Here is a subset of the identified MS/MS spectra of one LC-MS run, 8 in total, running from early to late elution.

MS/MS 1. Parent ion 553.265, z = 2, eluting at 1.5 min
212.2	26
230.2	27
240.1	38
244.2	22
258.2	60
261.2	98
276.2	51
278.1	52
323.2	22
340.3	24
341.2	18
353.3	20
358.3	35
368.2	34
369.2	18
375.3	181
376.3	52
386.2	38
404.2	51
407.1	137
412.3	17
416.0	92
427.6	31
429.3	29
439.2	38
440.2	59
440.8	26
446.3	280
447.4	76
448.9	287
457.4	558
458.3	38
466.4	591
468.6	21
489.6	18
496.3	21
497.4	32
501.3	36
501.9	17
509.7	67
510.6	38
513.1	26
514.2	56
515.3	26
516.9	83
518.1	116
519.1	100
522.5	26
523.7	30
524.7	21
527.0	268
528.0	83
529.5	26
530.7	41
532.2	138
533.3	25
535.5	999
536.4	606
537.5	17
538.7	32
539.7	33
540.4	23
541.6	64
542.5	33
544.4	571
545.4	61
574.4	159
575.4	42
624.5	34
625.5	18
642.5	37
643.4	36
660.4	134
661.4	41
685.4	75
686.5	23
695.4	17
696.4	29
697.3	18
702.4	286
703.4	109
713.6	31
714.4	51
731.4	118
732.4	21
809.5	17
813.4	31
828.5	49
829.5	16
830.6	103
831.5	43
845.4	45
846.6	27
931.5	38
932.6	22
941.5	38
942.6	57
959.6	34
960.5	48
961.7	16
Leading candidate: SSTQQQANNK
Confidence in the match: 0.99
PTMs: none
Observed mass: 1104.515 Da
Fragment ions: {"y2-17": 244.2, "b3-18": 258.2, "y2": 261.2, "b3": 276.2, "y3": 375.3, "b4-18": 386.2, "b4": 404.2, "y7^2": 416.0, "y4-17": 429.3, "y4": 446.3, "y4+i": 447.4, "y8-18^2": 457.4, "y8^2": 466.4, "b5": 532.2, "b5+i": 533.3, "parent-18^2": 544.4, "y5": 574.4, "y5+i": 575.4, "b6": 660.4, "b6+i": 661.4, "y6-17": 685.4, "y6-17+i": 686.5, "y6": 702.4, "y6+i": 703.4, "b7-17": 714.4, "b7": 731.4, "b7+i": 732.4, "y7": 830.6, "y7+i": 831.5, "b8": 845.4, "b8+i": 846.6, "b9-18": 941.5, "b9": 959.6}

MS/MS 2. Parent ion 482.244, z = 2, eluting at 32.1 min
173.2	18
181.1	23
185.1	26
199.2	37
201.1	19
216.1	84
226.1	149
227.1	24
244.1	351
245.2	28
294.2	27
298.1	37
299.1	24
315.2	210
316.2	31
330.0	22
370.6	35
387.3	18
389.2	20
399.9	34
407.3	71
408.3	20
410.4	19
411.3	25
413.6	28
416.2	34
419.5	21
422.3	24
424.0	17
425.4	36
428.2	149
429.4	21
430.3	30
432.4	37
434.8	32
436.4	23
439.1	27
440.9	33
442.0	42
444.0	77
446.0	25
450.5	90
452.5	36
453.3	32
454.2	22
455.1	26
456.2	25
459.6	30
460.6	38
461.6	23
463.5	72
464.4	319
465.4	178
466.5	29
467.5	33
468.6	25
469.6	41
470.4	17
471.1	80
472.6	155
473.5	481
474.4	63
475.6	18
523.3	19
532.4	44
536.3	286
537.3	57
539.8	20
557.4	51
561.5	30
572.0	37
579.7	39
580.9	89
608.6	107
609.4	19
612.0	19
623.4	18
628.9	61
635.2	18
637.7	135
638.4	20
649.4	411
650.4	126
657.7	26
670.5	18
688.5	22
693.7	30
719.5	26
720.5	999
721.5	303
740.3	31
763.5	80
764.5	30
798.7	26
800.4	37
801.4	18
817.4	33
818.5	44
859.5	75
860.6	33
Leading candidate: NEALELM(ox)K
Confidence in the match: 0.99
PTMs: oxidation on M7
Protein match: Threonine--tRNA ligase (thrS, Q189B8)
Observed mass: 962.473 Da
Fragment ions: {"a2": 216.1, "b2-18": 226.1, "b2": 244.1, "y2": 294.2, "b3-17": 298.1, "b3": 315.2, "y3": 407.3, "y3+i": 408.3, "b4-17": 411.3, "b4": 428.2, "b4+i": 429.4, "parent-18^2": 473.5, "y4": 536.3, "y4+i": 537.3, "b5": 557.4, "y5": 649.4, "y5+i": 650.4, "y6": 720.5, "y6+i": 721.5, "b7-17": 800.4, "b7-17+i": 801.4, "b7": 817.4}

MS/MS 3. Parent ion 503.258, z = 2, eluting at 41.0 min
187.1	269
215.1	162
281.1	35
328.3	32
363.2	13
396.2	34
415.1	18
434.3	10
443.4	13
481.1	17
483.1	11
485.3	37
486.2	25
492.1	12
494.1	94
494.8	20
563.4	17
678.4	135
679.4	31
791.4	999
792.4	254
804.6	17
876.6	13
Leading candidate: TILDEATDK
Confidence in the match: 0.99
PTMs: none
Observed mass: 1004.501 Da
Fragment ions: {"a2": 187.1, "b2": 215.1, "b3": 328.3, "y3": 363.2, "y7^2": 396.2, "b4": 443.4, "parent-18^2": 494.1, "y6": 678.4, "y6+i": 679.4, "y7": 791.4, "y7+i": 792.4}

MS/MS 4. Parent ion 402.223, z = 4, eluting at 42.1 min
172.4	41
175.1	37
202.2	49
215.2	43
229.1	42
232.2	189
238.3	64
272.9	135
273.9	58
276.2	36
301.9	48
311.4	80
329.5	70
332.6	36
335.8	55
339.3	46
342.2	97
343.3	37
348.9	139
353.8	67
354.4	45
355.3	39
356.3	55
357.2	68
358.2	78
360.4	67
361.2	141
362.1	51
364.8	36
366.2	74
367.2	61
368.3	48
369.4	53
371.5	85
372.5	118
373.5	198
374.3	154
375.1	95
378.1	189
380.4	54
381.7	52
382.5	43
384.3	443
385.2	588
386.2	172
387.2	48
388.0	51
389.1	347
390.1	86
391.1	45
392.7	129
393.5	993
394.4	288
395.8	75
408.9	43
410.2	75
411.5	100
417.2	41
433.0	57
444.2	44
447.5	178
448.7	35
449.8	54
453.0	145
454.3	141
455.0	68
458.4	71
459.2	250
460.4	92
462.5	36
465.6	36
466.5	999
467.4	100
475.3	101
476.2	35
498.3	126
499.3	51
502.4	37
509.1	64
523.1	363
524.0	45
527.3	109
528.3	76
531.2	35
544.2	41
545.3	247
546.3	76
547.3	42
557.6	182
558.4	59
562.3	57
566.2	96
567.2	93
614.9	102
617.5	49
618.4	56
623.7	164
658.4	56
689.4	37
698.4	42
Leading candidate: DIKPHNILISNEGR
Confidence in the match: 0.99
PTMs: none
Observed mass: 1604.863 Da
Fragment ions: {"y1": 175.1, "b2": 229.1, "y2": 232.2, "b3": 357.2, "y3": 361.2, "y10^3": 385.2, "b8^2": 466.5, "y4": 475.3, "y4+i": 476.2, "b9^2": 523.1, "y5": 562.3, "b10^2": 566.2, "b11^2": 623.7}

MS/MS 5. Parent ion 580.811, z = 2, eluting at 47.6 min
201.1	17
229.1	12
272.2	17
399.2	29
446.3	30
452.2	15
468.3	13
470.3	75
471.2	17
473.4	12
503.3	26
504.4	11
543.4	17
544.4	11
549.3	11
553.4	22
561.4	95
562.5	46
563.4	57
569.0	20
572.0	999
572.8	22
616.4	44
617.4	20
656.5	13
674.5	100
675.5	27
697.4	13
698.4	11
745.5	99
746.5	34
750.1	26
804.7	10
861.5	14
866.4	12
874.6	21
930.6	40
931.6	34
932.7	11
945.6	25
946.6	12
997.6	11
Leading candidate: QSAEALDSVLK
Confidence in the match: 0.99
PTMs: none
Observed mass: 1159.607 Da
Fragment ions: {"b4-17": 399.2, "y4": 446.3, "b5-17": 470.3, "b5-17+i": 471.2, "y5": 561.4, "y5+i": 562.5, "parent-18^2": 572.0, "y6": 674.5, "y6+i": 675.5, "y7": 745.5, "y7+i": 746.5, "y8": 874.6, "y9": 945.6, "y9+i": 946.6}

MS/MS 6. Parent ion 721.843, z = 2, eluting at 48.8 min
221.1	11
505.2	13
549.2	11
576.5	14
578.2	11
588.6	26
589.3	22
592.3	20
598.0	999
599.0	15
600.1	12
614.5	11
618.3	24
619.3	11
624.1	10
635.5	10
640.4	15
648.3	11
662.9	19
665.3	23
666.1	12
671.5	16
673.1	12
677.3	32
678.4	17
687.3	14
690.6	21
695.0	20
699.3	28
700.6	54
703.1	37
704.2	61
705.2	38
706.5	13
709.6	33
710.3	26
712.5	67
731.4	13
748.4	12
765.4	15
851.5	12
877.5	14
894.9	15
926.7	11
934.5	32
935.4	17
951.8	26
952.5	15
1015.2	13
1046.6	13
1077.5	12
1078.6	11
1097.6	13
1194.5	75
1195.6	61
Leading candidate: TFPYGSITQGEDK
Confidence in the match: 0.99
PTMs: none
Observed mass: 1441.671 Da
Fragment ions: {"y11^2": 598.0, "y6": 677.3, "y6+i": 678.4, "y9": 934.5, "y9+i": 935.4, "y11": 1194.5, "y11+i": 1195.6}

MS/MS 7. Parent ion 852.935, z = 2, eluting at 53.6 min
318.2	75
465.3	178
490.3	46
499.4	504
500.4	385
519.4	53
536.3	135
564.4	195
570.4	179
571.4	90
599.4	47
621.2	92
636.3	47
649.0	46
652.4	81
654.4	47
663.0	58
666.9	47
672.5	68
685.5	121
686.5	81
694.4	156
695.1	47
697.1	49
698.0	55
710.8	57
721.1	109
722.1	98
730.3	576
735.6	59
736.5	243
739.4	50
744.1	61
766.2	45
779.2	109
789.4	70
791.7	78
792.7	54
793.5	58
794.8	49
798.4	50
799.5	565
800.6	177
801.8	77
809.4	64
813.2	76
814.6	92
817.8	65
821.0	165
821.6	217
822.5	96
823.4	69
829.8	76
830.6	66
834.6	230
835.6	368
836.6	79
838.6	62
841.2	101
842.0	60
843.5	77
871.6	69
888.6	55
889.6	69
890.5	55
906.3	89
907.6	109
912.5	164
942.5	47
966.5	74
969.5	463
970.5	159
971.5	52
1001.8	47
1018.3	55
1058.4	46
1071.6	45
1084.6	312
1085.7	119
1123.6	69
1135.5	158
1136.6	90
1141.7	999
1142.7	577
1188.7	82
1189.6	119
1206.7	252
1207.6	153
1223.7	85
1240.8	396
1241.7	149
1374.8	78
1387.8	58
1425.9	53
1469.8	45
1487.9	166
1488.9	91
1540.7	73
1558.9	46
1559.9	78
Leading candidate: FVAM(ox)VGDGINDAPALAK
Confidence in the match: 0.99
PTMs: oxidation on M4
Observed mass: 1703.855 Da
Fragment ions: {"b3": 318.2, "b4": 465.3, "y5": 499.4, "a5": 536.3, "b5": 564.4, "y6": 570.4, "y6+i": 571.4, "b6 or y13^2": 621.2, "y7": 685.5, "y14^2": 694.4, "y15-18^2": 721.1, "y15^2": 730.3, "b7": 736.5, "b8": 793.5, "y8": 799.5, "y8+i": 800.6, "b9-18": 888.6, "b9": 906.3, "y9": 912.5, "y10": 969.5, "y10+i": 970.5, "y11": 1084.6, "y11+i": 1085.7, "y12-18": 1123.6, "b11": 1135.5, "b11+i": 1136.6, "y12": 1141.7, "y12+i": 1142.7, "b12-18": 1188.7, "b12-17": 1189.6, "b12": 1206.7, "b12+i": 1207.6, "y13-17": 1223.7, "y13": 1240.8, "y13+i": 1241.7, "b14": 1374.8, "y14": 1387.8, "b15-18": 1469.8, "b15": 1487.9, "b15+i": 1488.9, "b16": 1558.9}

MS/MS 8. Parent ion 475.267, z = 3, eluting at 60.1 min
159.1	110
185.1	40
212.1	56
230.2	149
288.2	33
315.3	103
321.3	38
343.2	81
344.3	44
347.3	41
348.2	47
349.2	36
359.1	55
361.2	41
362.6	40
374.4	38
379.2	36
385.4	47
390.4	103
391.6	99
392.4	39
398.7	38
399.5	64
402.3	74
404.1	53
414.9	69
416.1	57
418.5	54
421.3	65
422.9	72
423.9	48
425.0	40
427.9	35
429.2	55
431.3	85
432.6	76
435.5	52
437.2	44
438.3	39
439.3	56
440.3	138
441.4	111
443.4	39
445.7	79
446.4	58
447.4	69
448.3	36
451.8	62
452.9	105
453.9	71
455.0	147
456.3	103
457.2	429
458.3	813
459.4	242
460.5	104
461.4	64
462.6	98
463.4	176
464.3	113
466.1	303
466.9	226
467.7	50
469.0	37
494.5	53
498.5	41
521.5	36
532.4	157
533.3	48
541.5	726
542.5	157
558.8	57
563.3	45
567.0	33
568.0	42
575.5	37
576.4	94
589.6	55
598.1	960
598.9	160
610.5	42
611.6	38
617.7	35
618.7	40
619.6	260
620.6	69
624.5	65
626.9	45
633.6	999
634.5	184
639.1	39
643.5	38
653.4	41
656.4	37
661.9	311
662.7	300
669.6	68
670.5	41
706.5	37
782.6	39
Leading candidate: TGAIEAVIAHTVNK
Confidence in the match: 0.99
PTMs: none
Observed mass: 1422.779 Da
Fragment ions: {"b2": 159.1, "b3": 230.2, "a4": 315.3, "b4": 343.2, "y10^2": 541.5, "y11^2 or y5": 598.1, "y12^2": 633.6, "y13^2": 661.9}

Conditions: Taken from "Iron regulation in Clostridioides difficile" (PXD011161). The material is from Clostridioides difficile 050-P50-2011. Cells lysed by sonication in urea/thiourea/CHAPS buffer, acetone precipitation, SDS-PAGE with lanes cut into 10 slices, in-gel trypsin digestion; nanoLC (self-packed C18, 80 min acetic acid/acetonitrile gradient) on an Orbitrap Elite. Proteolytic enzyme: trypsin. Which instrument and fragmentation? LTQ Orbitrap Elite and CID. Fragment m/z values are accurate only to about 0.5.